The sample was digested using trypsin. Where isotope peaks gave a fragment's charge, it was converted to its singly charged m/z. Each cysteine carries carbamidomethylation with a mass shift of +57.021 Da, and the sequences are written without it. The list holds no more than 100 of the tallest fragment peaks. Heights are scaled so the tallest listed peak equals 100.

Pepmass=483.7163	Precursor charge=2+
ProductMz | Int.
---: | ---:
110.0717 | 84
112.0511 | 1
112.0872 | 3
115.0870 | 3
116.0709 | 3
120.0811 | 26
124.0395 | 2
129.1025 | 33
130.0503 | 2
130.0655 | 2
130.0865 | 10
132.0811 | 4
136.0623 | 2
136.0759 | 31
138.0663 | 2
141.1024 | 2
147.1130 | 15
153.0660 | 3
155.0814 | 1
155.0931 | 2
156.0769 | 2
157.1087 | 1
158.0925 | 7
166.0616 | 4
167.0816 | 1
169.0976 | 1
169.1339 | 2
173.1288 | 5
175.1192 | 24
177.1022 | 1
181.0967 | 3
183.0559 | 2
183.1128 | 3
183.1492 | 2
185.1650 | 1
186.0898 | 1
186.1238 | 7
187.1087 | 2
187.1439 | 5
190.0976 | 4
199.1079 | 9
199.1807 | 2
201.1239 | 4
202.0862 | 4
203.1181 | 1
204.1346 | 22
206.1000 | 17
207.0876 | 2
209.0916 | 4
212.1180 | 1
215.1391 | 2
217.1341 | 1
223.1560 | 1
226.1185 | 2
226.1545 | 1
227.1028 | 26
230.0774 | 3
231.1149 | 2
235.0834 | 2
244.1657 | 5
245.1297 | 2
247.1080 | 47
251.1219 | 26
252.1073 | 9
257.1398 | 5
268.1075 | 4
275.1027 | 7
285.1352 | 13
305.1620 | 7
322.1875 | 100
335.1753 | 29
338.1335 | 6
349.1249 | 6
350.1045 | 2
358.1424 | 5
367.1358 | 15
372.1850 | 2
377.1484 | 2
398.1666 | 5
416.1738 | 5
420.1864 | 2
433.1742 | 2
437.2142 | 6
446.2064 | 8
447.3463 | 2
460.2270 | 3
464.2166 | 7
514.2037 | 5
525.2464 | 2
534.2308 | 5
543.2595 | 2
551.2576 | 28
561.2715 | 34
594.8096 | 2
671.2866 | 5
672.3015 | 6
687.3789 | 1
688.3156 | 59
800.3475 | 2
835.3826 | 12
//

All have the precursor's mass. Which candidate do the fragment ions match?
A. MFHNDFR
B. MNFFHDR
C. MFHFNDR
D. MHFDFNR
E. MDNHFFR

Answer: A, MFHNDFR. b and y ions matched to peaks: 7 for A, 2 for B, 5 for C, 4 for D and 3 for E.

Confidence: 99%
Identified fragments:
  322.1875 y2
  110.0717 immonium H
  688.3156 y5
  551.2576 y4
  120.0811 immonium F
  251.1219 a2
  175.1192 y1
  367.1358 internal-HND
  285.1352 internal-FH
  835.3826 y6
  252.1073 internal-HN
  305.1620 y2-NH3
  158.0925 y1-NH3
  437.2142 y3
  416.1738 b3
  398.1666 b3-H2O
  514.2037 internal-FHND
  257.1398 internal-FH-CO
  534.2308 y4-NH3
  671.2866 y5-NH3
  112.0872 immonium R-NH3
  230.0774 internal-ND
  377.1484 internal-NDF
  420.1864 y3-NH3
  157.1087 y1-H2O